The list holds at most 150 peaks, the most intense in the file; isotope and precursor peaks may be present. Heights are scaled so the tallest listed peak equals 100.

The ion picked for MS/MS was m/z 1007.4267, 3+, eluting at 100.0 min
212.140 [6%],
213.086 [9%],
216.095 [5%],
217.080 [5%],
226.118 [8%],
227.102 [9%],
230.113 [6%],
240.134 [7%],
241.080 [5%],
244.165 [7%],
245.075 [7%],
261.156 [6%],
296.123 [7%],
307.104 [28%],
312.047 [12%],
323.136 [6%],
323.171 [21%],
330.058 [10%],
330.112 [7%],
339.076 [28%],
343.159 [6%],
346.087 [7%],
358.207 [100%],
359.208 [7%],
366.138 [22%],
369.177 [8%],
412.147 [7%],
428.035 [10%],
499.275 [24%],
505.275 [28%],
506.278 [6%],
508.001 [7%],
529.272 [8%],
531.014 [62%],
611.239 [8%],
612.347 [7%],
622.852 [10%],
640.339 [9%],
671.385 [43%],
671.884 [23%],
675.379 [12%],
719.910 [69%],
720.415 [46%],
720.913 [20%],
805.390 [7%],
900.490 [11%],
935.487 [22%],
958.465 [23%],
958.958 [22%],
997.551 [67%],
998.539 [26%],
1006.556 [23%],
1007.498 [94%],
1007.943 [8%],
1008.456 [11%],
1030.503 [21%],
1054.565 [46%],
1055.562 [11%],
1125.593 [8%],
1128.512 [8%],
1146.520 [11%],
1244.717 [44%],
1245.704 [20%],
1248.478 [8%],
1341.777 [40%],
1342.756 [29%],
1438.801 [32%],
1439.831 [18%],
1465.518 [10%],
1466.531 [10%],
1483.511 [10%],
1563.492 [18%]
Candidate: GELEHS(+79.97)QQEEDGEEAM(+15.99)AGPPQGLFPGGK - fairly confident
Modified residues: phosphorylation on S6 and oxidation on M16
Formula: C123H187N34O51PS
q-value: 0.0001
Organism: Rattus norvegicus
Stretches of unproven order: G1-M16, P20-Q21, G22-L23, G26-K28
Peaks accounted for: 226.118 internal AGP, 261.156 y3, 323.171 internal PPQ, 358.207 y4, 359.208 y4 iso1, 499.275 y10++, 505.275 y5, 506.278 y5 iso1, 640.339 internal PPQGLF, 675.379 y7, 900.490 y9, 997.551 y10, 1054.565 y11, 1055.562 y11 iso1, 1125.593 y12

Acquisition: The study covers Macaca mulatta and Rattus norvegicus. The proteins were cleaved with trypsin. MS instrument: Q Exactive.